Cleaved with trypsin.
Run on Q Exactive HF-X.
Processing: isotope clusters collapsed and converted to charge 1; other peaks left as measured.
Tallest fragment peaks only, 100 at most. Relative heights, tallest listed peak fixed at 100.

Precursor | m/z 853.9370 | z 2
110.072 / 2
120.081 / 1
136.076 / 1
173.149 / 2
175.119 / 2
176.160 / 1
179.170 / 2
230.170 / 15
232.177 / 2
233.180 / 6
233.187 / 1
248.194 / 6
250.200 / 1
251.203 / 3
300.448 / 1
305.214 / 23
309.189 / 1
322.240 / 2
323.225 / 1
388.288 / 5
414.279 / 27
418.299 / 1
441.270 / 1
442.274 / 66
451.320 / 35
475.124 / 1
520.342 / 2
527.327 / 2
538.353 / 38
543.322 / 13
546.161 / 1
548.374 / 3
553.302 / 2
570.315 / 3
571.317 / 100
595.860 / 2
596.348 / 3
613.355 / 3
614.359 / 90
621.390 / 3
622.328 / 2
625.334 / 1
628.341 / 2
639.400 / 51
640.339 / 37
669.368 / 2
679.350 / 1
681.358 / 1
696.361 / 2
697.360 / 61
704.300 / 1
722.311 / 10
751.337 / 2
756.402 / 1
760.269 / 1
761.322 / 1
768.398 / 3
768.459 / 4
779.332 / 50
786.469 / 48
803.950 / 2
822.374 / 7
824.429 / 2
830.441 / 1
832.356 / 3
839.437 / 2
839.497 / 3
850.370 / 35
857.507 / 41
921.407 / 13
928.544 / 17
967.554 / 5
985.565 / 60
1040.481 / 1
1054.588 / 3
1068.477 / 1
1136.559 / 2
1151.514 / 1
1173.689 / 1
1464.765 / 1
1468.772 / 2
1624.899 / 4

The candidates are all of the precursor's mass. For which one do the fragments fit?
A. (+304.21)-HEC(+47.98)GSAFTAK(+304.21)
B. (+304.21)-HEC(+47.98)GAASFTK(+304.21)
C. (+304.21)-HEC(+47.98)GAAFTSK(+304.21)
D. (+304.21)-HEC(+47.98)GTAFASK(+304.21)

Choice C, (+304.21)-HEC(+47.98)GAAFTSK(+304.21). Matched b and y ions by option: 8 for A, 12 for B, 15 for C and 9 for D.

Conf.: 0.90
Annotation:
immonium H	110.072
immonium F	120.081
cleaved tag	305.214
a1	414.279
b1	442.274
y1	451.320
y2-H2O	520.342
y2	538.353
a2	543.322
b2-H2O	553.302
b2	571.317
y3-H2O	621.390
y3	639.400
b3-H2O	704.300
b3	722.311
a4	751.337
b4-H2O	761.322
y4-H2O	768.459
b4	779.332
y4	786.469
a5	822.374
b5-H2O	832.356
y5-H2O	839.497
b5	850.370
y5	857.507
b6	921.407
y6	928.544
y7-H2O	967.554
y7	985.565
a7	1040.481
b7	1068.477
y8	1136.559
b8-H2O	1151.514